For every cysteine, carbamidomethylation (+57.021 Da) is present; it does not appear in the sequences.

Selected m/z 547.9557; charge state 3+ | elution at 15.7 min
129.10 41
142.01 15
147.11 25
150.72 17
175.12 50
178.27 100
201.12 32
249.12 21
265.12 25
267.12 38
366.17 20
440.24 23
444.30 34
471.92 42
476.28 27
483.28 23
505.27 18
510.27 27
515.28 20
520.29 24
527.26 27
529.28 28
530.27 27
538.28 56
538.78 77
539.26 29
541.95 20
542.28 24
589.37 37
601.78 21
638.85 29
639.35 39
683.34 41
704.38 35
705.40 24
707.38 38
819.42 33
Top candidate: DLHSKNKDDLTLSR (99%)
Modified residues: none
Elemental formula: C68H116N22O25
Calculated monoisotopic mass: 1640.8482 Da
Mass error: -1.8 ppm
Intensity explained: 37%
Bonds covered: 7 of 13
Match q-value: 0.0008
Taxon: Mus musculus
Stretches of unproven order: D1-L2, S4-K7, T11-S13
Peak assignments:
129.10 41 unknown
142.01 15 unknown
147.11 25 unknown
150.72 17 unknown
175.12 50 y1+
178.27 100 unknown
201.12 32 a2+
249.12 21 unknown
265.12 25 unknown
267.12 38 unknown
366.17 20 b3+
440.24 23 unknown
444.30 34 unknown
471.92 42 y12+++
476.28 27 y4+
483.28 23 unknown
505.27 18 unknown
510.27 27 unknown
515.28 20 unknown
520.29 24 unknown
527.26 27 b9++
529.28 28 unknown
530.27 27 unknown
538.28 56 unknown
538.78 77 unknown
539.26 29 unknown
541.95 20 prec-H2O+++
542.28 24 prec-NH3+++
589.37 37 y5+
601.78 21 unknown
638.85 29 y11++
639.35 39 y11++ M+1
683.34 41 unknown
704.38 35 y6+
705.40 24 unknown
707.38 38 y12++
819.42 33 y7+

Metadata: Derived from Mus musculus. Sample conditions: material: brain; time: adult; extract: 80S ribosome (monosome) proteins. The protease used was trypsin. These are HCD spectra acquired on Orbitrap Fusion Lumos.